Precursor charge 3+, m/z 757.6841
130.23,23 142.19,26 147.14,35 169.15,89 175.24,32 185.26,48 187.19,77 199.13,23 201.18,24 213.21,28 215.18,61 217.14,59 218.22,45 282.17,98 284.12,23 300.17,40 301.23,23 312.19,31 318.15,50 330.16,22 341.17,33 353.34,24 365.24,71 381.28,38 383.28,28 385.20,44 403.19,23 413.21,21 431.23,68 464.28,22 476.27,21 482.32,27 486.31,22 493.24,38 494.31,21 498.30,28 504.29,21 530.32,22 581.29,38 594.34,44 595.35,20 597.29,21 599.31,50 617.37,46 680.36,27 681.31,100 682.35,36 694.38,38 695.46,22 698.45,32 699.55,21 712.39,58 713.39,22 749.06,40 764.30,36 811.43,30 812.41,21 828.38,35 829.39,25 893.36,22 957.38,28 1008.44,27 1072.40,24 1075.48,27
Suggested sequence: LTDTPAIVTTDADEM[Oxidation]STQM[Oxidation]AK
Certainty: 0.99
Alternatives: none in contention
Modifications: oxidation on M15 and oxidation on M19; Mass error: +0.5 ppm; Explained intensity: 50%; Backbone bonds with an ion: 16 of 20; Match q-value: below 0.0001; Order taken from the database: L1-T2, P5-A6, T10-A12
Identified fragments:
- y1, 147.14
- y2, 218.22
- y3, 365.24
- y4, 493.24
- y5, 594.34
- y6, 681.31
- y6^2+, 341.17
- y7, 828.38
- y8, 957.38
- y9, 1072.40
- y12^2+, 680.36
- b2, 215.18
- b3, 330.16
- b4, 431.23
- b6, 599.31
- b7, 712.39
- b8, 811.43
- y2-NH3, 201.18
- y4-NH3, 476.27
- b3-H2O, 312.19
- b4-H2O, 413.21
- b6-H2O, 581.29
- b7-H2O, 694.38
- b10-H2O^2+, 498.30
- a2, 187.19
- a4, 403.19
- y5 M+1, 595.35
- y6 M+1, 682.35
- b7-H2O M+1, 695.46
- b7 M+1, 713.39

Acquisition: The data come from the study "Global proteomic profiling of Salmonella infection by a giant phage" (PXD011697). This one is from Salmonella phage SPN3US. Proteins were proteolysed with trypsin. Note that the instrument was Orbitrap Fusion Lumos. Fragment m/z values are accurate only to about 0.5.